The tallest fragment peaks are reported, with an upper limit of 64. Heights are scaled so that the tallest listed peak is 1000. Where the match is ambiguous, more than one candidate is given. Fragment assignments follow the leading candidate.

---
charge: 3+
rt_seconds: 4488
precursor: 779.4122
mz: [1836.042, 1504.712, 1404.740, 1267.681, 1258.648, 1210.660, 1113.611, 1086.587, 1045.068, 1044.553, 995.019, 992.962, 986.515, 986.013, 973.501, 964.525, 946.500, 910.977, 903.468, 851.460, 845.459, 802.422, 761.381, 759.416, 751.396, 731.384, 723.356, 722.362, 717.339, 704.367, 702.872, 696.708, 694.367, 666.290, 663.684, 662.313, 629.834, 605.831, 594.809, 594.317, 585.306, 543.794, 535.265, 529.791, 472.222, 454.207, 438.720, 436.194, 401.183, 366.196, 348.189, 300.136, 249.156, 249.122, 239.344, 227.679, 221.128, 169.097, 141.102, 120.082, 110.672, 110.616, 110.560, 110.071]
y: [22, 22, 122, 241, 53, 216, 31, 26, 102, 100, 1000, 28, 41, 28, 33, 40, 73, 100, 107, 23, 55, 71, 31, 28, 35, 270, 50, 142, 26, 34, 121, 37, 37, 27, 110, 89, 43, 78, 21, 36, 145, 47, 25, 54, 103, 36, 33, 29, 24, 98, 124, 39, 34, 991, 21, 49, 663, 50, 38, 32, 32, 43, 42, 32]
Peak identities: y3 at 436.194, y4 at 535.265, y6 at 731.384, y6^2 at 366.196, y7 at 802.422, y8 at 903.468, y10 at 1113.611, y11 at 1210.660, y11^2 at 605.831, y12 at 1267.681, y13 at 1404.740, y13^2 at 702.872, y14^2 at 759.416, y16^2 at 845.459, y17^2 at 910.977, y18^2 at 946.500, y19^2 at 995.019, y19^3 at 663.684, y20^2 at 1044.553, y20^3 at 696.708, b2 at 249.122, b3 at 348.189, y13-NH3^2 at 694.367, y19-H2O^2 at 986.013, y19-NH3^2 at 986.515, a2 at 221.128, int PA-CO at 141.102, int PA at 169.097, int PAM at 300.136, int PAMT at 401.183, int PAMTA at 472.222, int PAMTAI at 585.306, immonium H at 110.071, immonium F at 120.082
Best match: TFVPAMTAIHGPPITAPVVC(+57.02)TR
Certainty: 0.99
Modified residues: carbamidomethylation on C20 | Elemental formula: C105H170N28O28S2 | Precursor error: -1.4 ppm | Bonds covered: 15 of 21 | From protein: Mediator of RNA polymerase II transcription subunit 15 (MED15, Q96RN5) | Observed mass: 2335.215 Da

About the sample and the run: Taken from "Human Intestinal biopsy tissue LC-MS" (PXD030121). Biological source: Homo sapiens. Conditions of this sample: material: colon biopsy tissue; clinical group: severe ulcerative colitis; treatment: none (no infliximab history). Cleavage enzyme: trypsin. Spectra were acquired by HCD fragmentation; the instrument was Orbitrap Exploris 480.